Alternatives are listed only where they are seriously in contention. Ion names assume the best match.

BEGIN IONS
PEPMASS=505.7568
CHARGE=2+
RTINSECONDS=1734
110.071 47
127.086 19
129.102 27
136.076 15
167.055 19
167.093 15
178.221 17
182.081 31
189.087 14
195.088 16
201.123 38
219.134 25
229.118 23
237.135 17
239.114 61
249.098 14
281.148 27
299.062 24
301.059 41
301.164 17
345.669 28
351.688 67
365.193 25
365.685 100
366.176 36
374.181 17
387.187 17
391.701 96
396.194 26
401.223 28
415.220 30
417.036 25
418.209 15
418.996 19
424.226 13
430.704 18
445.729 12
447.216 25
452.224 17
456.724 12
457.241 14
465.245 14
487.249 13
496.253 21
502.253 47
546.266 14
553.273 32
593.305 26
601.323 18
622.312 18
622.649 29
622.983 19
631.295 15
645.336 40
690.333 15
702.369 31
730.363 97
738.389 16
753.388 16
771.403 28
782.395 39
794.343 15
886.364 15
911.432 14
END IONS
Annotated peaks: [(182.08, "y1"), (281.15, "y2"), (418.21, "y3"), (546.27, "y4"), (645.34, "y5"), (782.40, "y6"), (391.70, "y6^2"), (911.43, "y7"), (229.12, "b2"), (366.18, "b3"), (465.25, "b4"), (593.31, "b5"), (730.36, "b6"), (365.69, "b6^2"), (415.22, "b7^2"), (447.22, "y7-H2O^2"), (201.12, "a2"), (702.37, "a6"), (237.14, "int HV"), (365.19, "int HVQ"), (502.25, "int HVQH"), (110.07, "Imm-H"), (136.08, "Imm-Y")]
Sequences that fit:
- VEHVQHVY - confident
PTMs: none
Chemical formula: C46H67N13O13
Calculated monoisotopic mass: 1009.4981 Da
Precursor mass error: +0.9 ppm
Share of listed intensity explained: 49%
Bond coverage: 7 of 7
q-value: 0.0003
Precursor neutral mass: 1009.499 Da
Likely also present: THSNLHTSI, charge 2, m/z 505.26; its peaks: y2 219.13, b2 239.11, y4 457.24, b5 553.27, b6 690.33, y7 771.40

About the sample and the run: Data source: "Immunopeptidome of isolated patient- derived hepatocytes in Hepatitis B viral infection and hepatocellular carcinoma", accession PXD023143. The sample was obtained from Homo sapiens. Sample details: extract: HLA-I bound peptides (immunoprecipitation). Digestion: none; peptides measured without protease treatment. Acquisition: HCD on Orbitrap Fusion Lumos.